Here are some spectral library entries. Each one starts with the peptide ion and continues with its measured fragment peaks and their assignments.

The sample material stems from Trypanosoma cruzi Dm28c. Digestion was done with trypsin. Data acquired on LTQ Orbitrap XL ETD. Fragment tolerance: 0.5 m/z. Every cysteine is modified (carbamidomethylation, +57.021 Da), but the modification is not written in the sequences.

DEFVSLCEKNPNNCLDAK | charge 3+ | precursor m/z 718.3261
mz = 245.08; abundance = 806; id = b2 | mz = 392.03; abundance = 1552; id = b3 or y10+++ | mz = 466.33; abundance = 1733; id = y8++ | mz = 491.20; abundance = 848; id = b4 | mz = 520.68; abundance = 1276
mz = 536.03; abundance = 458 | mz = 573.46; abundance = 683 | mz = 587.39; abundance = 522; id = y10++ | mz = 606.33; abundance = 459; id = y5 | mz = 611.04; abundance = 887
mz = 611.97; abundance = 488 | mz = 626.07; abundance = 450 | mz = 630.64; abundance = 602 | mz = 631.41; abundance = 561 | mz = 637.10; abundance = 1447; id = y16+++
mz = 637.92; abundance = 471 | mz = 643.50; abundance = 559 | mz = 644.91; abundance = 597 | mz = 651.67; abundance = 424 | mz = 665.32; abundance = 426
mz = 668.88; abundance = 493 | mz = 671.20; abundance = 538 | mz = 673.35; abundance = 906; id = b6-H2O | mz = 674.48; abundance = 709 | mz = 676.13; abundance = 451
mz = 681.43; abundance = 620 | mz = 682.36; abundance = 732 | mz = 683.38; abundance = 702 | mz = 684.55; abundance = 438 | mz = 685.70; abundance = 742
mz = 686.57; abundance = 477 | mz = 687.48; abundance = 522 | mz = 690.30; abundance = 550 | mz = 691.28; abundance = 804; id = b6 | mz = 692.24; abundance = 557
mz = 732.10; abundance = 2136; id = y12++ | mz = 788.54; abundance = 1869; id = y13++ | mz = 802.92; abundance = 1490 | mz = 823.14; abundance = 1083 | mz = 824.01; abundance = 472
mz = 832.04; abundance = 10000; id = y14++ | mz = 832.84; abundance = 2413 | mz = 834.60; abundance = 651 | mz = 844.37; abundance = 626 | mz = 847.48; abundance = 673
mz = 859.53; abundance = 2644 | mz = 872.92; abundance = 957 | mz = 881.59; abundance = 4556; id = y15++ | mz = 882.56; abundance = 1154 | mz = 916.08; abundance = 2903
mz = 916.84; abundance = 693 | mz = 931.31; abundance = 1482; id = y8 | mz = 932.41; abundance = 555; id = y8 iso1 | mz = 946.32; abundance = 804 | mz = 947.16; abundance = 506
mz = 955.12; abundance = 3750; id = y16++ | mz = 956.03; abundance = 1230 | mz = 961.54; abundance = 542 | mz = 1040.52; abundance = 1549 | mz = 1041.48; abundance = 466
mz = 1045.47; abundance = 627; id = y9 | mz = 1062.49; abundance = 459 | mz = 1222.49; abundance = 947; id = b10 | mz = 1223.48; abundance = 509; id = b10 iso1
Chance of being right: 99%

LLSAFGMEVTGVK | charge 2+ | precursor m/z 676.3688
mz = 367.27; abundance = 1106; id = b4-H2O | mz = 401.25; abundance = 966 | mz = 404.20; abundance = 1141; id = y4 | mz = 419.24; abundance = 1093 | mz = 458.00; abundance = 829
mz = 484.22; abundance = 945; id = y9++ | mz = 502.30; abundance = 816 | mz = 503.32; abundance = 1499; id = y5 | mz = 504.28; abundance = 1312 | mz = 510.92; abundance = 938
mz = 514.22; abundance = 855; id = b5-H2O | mz = 532.32; abundance = 1949; id = b5 | mz = 550.02; abundance = 2002 | mz = 554.10; abundance = 1985 | mz = 554.80; abundance = 1106
mz = 561.53; abundance = 952 | mz = 563.57; abundance = 872 | mz = 589.27; abundance = 803; id = b6 | mz = 590.12; abundance = 898 | mz = 598.35; abundance = 1003
mz = 599.35; abundance = 846 | mz = 601.36; abundance = 734 | mz = 606.95; abundance = 835 | mz = 610.32; abundance = 974 | mz = 611.15; abundance = 1073
mz = 619.53; abundance = 1181 | mz = 625.16; abundance = 1113 | mz = 632.31; abundance = 2100; id = y6 | mz = 643.61; abundance = 727 | mz = 644.55; abundance = 818
mz = 645.62; abundance = 771 | mz = 646.30; abundance = 941 | mz = 685.38; abundance = 891 | mz = 691.37; abundance = 848 | mz = 718.37; abundance = 7075
mz = 719.25; abundance = 872 | mz = 720.10; abundance = 1147 | mz = 736.35; abundance = 723 | mz = 747.98; abundance = 2389 | mz = 752.40; abundance = 1288
mz = 753.34; abundance = 1611 | mz = 763.45; abundance = 2520; id = y7 | mz = 772.85; abundance = 5820 | mz = 784.82; abundance = 1008 | mz = 804.64; abundance = 878
mz = 810.86; abundance = 5586 | mz = 820.36; abundance = 10000; id = y8 | mz = 821.36; abundance = 3533; id = y8 iso1 | mz = 828.48; abundance = 735 | mz = 838.38; abundance = 862
mz = 839.52; abundance = 1285 | mz = 840.54; abundance = 1096 | mz = 848.52; abundance = 803 | mz = 861.49; abundance = 854 | mz = 867.61; abundance = 2278
mz = 868.63; abundance = 800 | mz = 916.39; abundance = 750 | mz = 967.43; abundance = 5557; id = y9 | mz = 968.40; abundance = 1783; id = y9 iso1 | mz = 1038.42; abundance = 1646; id = y10
mz = 1039.57; abundance = 779; id = y10 iso1 | mz = 1125.39; abundance = 7388; id = y11 | mz = 1126.45; abundance = 2998; id = y11 iso1 | mz = 1206.58; abundance = 789
Chance of being right: 99%

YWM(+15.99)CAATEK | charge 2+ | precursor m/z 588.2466
mz = 191.00; abundance = 729 | mz = 322.16; abundance = 2600; id = a2 | mz = 339.24; abundance = 721 | mz = 350.16; abundance = 2932; id = b2 | mz = 351.16; abundance = 891; id = b2 iso1
mz = 377.16; abundance = 1173; id = y3 | mz = 448.32; abundance = 1351; id = y4 | mz = 466.32; abundance = 826 | mz = 494.45; abundance = 699 | mz = 497.29; abundance = 1451; id = b3
mz = 498.32; abundance = 1500 | mz = 499.38; abundance = 703 | mz = 501.29; abundance = 828; id = y5-H2O | mz = 506.58; abundance = 3108; id = y8++ | mz = 507.25; abundance = 1194
mz = 515.45; abundance = 5249 | mz = 516.32; abundance = 1059 | mz = 517.30; abundance = 2888 | mz = 519.38; abundance = 1223; id = y5 | mz = 524.29; abundance = 1129
mz = 525.16; abundance = 927 | mz = 526.20; abundance = 814 | mz = 530.70; abundance = 1781 | mz = 533.38; abundance = 799 | mz = 538.62; abundance = 877
mz = 540.38; abundance = 715 | mz = 541.37; abundance = 1567 | mz = 542.35; abundance = 1709 | mz = 543.24; abundance = 1466 | mz = 544.29; abundance = 1285
mz = 546.38; abundance = 1043 | mz = 547.47; abundance = 1150 | mz = 548.43; abundance = 855 | mz = 551.04; abundance = 1243 | mz = 552.25; abundance = 1908
mz = 553.30; abundance = 1339 | mz = 554.47; abundance = 1212 | mz = 555.53; abundance = 959 | mz = 556.55; abundance = 3623 | mz = 557.46; abundance = 1144
mz = 558.37; abundance = 1377 | mz = 559.35; abundance = 1709 | mz = 560.32; abundance = 1580 | mz = 561.35; abundance = 1116 | mz = 650.72; abundance = 925
mz = 667.49; abundance = 3936 | mz = 668.37; abundance = 1149 | mz = 679.32; abundance = 4915; id = y6 | mz = 680.36; abundance = 1378; id = y6 iso1 | mz = 703.08; abundance = 2949
mz = 703.88; abundance = 981 | mz = 708.51; abundance = 1235 | mz = 709.41; abundance = 818 | mz = 728.52; abundance = 757 | mz = 733.36; abundance = 1111
mz = 734.36; abundance = 750 | mz = 759.54; abundance = 819 | mz = 762.36; abundance = 1586 | mz = 774.45; abundance = 833 | mz = 782.05; abundance = 4785
mz = 782.82; abundance = 789 | mz = 826.34; abundance = 10000; id = y7 | mz = 827.30; abundance = 3918; id = y7 iso1 | mz = 963.42; abundance = 1476
Chance of being right: 99%